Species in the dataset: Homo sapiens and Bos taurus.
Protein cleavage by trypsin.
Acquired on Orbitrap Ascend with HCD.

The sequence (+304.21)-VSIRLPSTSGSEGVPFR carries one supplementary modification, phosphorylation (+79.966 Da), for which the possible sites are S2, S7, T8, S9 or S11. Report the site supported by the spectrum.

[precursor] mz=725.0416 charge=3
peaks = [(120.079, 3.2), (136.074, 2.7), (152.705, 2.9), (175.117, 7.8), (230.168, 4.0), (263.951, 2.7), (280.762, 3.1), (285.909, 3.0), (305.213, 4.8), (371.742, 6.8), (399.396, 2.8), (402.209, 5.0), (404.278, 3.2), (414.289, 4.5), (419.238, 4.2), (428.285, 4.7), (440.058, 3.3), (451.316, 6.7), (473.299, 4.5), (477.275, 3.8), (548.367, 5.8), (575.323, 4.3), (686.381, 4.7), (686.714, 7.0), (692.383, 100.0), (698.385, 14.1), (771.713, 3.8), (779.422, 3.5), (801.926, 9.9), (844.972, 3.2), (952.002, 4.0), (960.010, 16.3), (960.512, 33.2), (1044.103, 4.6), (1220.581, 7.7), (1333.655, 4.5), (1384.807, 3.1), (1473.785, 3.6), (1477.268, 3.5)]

Site = S2; peptide = (+304.21)-VS(+79.97)IRLPSTSGSEGVPFR. Ion evidence (y15 2+ at 801.926, y12 at 1220.581 and y13 at 1333.655) fits S2, not S7. The fragment evidence, y15 2+ at 801.926, y12 at 1220.581 and y13 at 1333.655, agrees with S2 but not with T8. It is S2, and not S9, that fits y15 2+ at 801.926, y12 at 1220.581 and y13 at 1333.655.

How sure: confident
Labelled peaks: 120.079: F immonium, 175.117: y1, 305.213: whole tag, 371.742: b4-H3PO4 2+, 402.209: y3-NH3, 404.278: b1, 419.238: y3, 428.285: b5-H3PO4 2+, 473.299: b2-H3PO4, 477.275: b5 2+, 575.323: y5, 692.383: p-H3PO4 3+, 779.422: b13-H3PO4 2+, 801.926: y15 2+, 1220.581: y12, 1333.655: y13